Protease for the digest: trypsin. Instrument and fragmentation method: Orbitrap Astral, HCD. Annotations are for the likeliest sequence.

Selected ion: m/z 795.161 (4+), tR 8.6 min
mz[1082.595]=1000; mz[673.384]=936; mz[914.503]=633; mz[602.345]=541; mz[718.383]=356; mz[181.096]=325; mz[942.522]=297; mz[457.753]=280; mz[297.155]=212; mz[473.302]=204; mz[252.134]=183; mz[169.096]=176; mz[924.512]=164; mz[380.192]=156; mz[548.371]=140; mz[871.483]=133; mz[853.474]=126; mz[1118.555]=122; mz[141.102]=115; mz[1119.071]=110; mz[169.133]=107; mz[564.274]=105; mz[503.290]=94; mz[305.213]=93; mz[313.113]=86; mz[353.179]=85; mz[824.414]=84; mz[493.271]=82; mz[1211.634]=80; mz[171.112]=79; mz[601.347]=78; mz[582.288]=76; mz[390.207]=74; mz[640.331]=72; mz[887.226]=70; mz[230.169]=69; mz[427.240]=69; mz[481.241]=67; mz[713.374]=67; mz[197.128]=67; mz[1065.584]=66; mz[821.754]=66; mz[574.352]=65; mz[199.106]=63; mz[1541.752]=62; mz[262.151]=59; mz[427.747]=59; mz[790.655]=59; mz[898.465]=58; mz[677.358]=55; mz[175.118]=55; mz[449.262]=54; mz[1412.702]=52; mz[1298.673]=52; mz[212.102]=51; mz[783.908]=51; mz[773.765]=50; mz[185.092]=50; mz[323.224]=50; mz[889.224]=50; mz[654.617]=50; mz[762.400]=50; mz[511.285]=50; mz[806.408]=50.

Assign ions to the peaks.
ion	m/z
y1 +R	175.118
y2 +S	262.151
y3 +Q	390.207
y4 +L	503.290
y6 +SQ	718.383
y8 +PV	914.503
y8²⁺	457.753
y9²⁺ +A	493.271
y10 +P	1082.595
y11 +E	1211.634
y12 +S	1298.673
y13 +N	1412.702
y14 +E	1541.752
y21²⁺	1118.555
b2 +(+304.21)-PA	473.302
b3 +E	602.345
b4 +A	673.384
b6 +PT	871.483
b7 +A	942.522
b6-H2O	853.474
b7-H2O	924.512
a3	574.352
precursor-H2O⁴⁺	790.655
int. AP-CO	141.102
int. AP	169.096
int. PV-CO	169.133
int. PT-CO	171.112
int. PT-H2O	181.096
int. PS	185.092
int. PV	197.128
int. PT	199.106
int. PAQ	297.155
int. APSP	353.179
int. PSPAQ	481.241
int. PAQTL	511.285
int. PSPAQT	582.288
int. PAQTLE	640.331
cleaved tag	305.213

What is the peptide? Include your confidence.
(+304.21)-PAEAPTAPSPAQTLENSEPAPVSQLQSR 99%

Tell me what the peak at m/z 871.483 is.
m/z 871.483 corresponds to b6, i.e. the first 6 residues (PAEAPT), charge 1+.

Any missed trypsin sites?
It has none.